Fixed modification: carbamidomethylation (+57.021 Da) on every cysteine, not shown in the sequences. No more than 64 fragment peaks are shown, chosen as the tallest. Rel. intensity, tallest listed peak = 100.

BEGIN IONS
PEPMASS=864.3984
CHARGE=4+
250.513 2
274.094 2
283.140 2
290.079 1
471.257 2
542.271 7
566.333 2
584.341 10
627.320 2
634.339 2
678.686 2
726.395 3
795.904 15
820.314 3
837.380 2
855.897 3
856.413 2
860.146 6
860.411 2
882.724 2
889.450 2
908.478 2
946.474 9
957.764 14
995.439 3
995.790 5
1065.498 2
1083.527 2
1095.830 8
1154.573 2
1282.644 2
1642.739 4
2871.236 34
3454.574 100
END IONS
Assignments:
mz,ion
627.320,y(5)
726.395,y(6)
889.450,y(7)
946.474,y(8)
1083.527,y(9)
542.271,y(9)²⁺
1154.573,y(10)
634.339,y(11)²⁺
795.904,y(14)²⁺
908.478,y(16)²⁺
2871.236,y(25)
957.764,y(25)³⁺
995.439,y(26)³⁺
1642.739,y(29)²⁺
471.257,b(5)
584.341,b(6)
820.314,b(15)²⁺
1065.498,y(19)-H2O²⁺
566.333,b(6)-H2O
860.146,precursor-NH3⁴⁺
3454.574,precursor
290.079,int. CE
Peptide candidates:
1. AVGDKLPECEADDGCPKPPEIAHGYVEHSVR, carrying a sodium ion in place of a proton (+21.982 Da) at an undetermined site (40%)
Measured neutral mass: 3453.564 Da

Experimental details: This sample is of Homo sapiens origin. The sample: material: cerebrospinal fluid. The protease here was trypsin. Which instrument? Q Exactive. Charge deconvolution was applied to those fragments whose charge was readable.